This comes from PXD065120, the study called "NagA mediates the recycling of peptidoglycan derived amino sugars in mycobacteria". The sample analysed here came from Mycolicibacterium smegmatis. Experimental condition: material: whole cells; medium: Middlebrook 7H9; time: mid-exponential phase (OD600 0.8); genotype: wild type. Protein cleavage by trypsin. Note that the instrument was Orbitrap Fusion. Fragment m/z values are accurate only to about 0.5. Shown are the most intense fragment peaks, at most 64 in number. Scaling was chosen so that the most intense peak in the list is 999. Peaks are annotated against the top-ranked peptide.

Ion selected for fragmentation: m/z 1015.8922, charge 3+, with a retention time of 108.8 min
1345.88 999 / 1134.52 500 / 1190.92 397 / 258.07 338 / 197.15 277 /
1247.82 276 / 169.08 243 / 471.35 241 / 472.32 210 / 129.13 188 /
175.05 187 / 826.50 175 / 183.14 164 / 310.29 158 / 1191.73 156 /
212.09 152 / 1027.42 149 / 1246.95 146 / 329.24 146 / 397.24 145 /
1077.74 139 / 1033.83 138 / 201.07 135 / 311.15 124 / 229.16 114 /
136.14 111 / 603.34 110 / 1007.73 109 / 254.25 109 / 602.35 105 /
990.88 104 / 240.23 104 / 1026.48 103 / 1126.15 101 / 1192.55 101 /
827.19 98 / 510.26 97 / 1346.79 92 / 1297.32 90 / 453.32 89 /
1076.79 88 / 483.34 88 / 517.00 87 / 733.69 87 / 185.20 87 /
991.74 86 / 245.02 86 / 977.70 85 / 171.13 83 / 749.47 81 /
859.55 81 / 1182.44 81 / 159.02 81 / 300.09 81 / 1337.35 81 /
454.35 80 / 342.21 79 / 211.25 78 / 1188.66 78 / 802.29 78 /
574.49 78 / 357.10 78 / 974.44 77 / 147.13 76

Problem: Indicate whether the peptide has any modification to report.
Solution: Negative.

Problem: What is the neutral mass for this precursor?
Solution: 3044.655 Da, found by subtracting 1.00728 from the m/z and multiplying the difference by 3.

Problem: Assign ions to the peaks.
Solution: 136.14 [Y immonium], 175.05 [y1], 183.14 [b2-H2O], 201.07 [b2], 258.07 [b3], 357.10 [b4], 517.00 [y9^2+], 574.49 [y10^2+], 802.29 [y7-NH3], 826.50 [y14^2+], 990.88 [y17^2+], 1007.73 [b19^2+], 1026.48 [y18^2+], 1134.52 [y20^2+], 1190.92 [y21^2+]

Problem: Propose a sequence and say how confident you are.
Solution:
- EAGVPVLLNTALTDLYVEDGRVLGIYVR 99%